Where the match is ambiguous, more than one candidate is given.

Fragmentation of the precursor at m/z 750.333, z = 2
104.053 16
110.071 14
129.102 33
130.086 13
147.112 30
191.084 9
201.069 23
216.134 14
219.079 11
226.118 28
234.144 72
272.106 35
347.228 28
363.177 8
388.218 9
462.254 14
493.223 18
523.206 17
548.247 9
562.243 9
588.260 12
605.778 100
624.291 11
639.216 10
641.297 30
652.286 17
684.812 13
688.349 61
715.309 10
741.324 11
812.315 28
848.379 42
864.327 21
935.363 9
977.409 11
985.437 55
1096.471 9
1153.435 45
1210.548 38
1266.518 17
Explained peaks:
ion	m/z
y(1)	147.112
y(2)	234.144
y(3)	347.228
y(4)	462.254
y(6)	688.349
y(7)	848.379
y(8)	985.437
y(8)++	493.223
y(10)	1210.548
y(10)++	605.778
y(11)++	641.297
y(12)++	684.812
b(2)	219.079
b(6)	652.286
b(7)	812.315
b(10)	1153.435
b(11)	1266.518
y(1)-H2O	129.102
y(1)-NH3	130.086
y(2)-H2O	216.134
y(9)-NH3	1096.471
y(9)-H2O++	548.247
b(2)-H2O	201.069
b(3)-H2O	272.106
a(2)	191.084
a(6)	624.291
prec-H2O++	741.324
internal PQ	226.118
internal PQH	363.177
internal PQHC(+57.02)	523.206
imm(M)	104.053
imm(H)	110.071
Peptide call: MSAPQHC(+57.02)PEDISK - near certain, 99%
Molecular formula: C61H98N18O22S2
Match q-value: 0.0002
Organism: Homo sapiens
Neutral mass: 1498.651 Da
Order taken from the database: P4-Q5, P8-E9

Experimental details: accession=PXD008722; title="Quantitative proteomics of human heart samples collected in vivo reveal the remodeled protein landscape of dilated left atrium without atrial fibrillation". The sample was obtained from Homo sapiens. Deep label-free proteomics of cardiac biopsies taken during mitral valve surgery from patients with mitral valve regurgitation and dilated left atrium but no atrial fibrillation, comparing right atrium, left atrium and left ventricle. These runs cover only right atrial biopsies from three individuals, each pre-fractionated into 12 high-pH fractions. Proteolysis was carried out with trypsin. Peptides were fragmented with HCD and the spectra were recorded on Q Exactive.